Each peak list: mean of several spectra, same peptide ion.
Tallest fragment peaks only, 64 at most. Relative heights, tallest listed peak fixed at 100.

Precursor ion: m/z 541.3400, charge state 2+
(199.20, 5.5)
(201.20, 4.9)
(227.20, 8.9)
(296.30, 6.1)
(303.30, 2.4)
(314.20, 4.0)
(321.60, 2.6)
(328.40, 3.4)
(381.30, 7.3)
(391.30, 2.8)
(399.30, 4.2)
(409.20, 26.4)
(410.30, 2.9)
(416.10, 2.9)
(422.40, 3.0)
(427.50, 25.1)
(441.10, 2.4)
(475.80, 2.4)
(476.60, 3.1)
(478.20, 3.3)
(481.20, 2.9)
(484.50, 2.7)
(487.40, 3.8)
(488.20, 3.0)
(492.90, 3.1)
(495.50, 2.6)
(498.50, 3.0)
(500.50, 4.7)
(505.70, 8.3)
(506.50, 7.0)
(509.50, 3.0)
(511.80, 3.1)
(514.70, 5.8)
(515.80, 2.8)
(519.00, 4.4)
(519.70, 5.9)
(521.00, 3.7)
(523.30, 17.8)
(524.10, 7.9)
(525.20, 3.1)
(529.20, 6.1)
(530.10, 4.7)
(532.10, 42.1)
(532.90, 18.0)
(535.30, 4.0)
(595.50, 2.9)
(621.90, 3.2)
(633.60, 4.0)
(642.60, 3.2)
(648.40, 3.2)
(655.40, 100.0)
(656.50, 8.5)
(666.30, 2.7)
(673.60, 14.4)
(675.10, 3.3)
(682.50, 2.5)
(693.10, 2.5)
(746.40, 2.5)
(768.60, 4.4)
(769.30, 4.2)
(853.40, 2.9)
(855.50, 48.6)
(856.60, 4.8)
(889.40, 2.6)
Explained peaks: y(2)+ at 303.30 | y(4)+ at 487.40 | y(6)+ at 655.40 | y(7)+ at 768.60 | y(8)+ at 855.50 | b(2)+ at 227.20 | b(3)+ at 314.20 | b(4)+ at 427.50 | b(6)+ at 595.50 | b(7)+ at 666.30 | b(3)-H2O+ at 296.30 | b(4)-H2O+ at 409.20 | b(7)-H2O+ at 648.40 | a(2)+ at 199.20 | precursor-H2O++ at 532.10 | b(4)-H2O+ iso1 at 410.30 | y(6)+ iso1 at 656.50 | y(8)+ iso1 at 856.60
Putative peptide: LISIPAALQR
Probability: 0.99
Lower-ranked matches: none in contention
Mods: none
Theoretical neutral mass: 1080.6655 Da
Intensity explained: 58%
Bond coverage: 6 of 9
Protein: DNA polymerase epsilon catalytic subunit A (pol2, P87154)
Residues: 1142-1151
Organism: Schizosaccharomyces pombe
Residues whose order the peaks leave open: P5-A6, Q9-R10

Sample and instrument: Sample: Schizosaccharomyces pombe. Frag. method: CID. Fragment masses are of low resolution, good to about 0.5 m/z.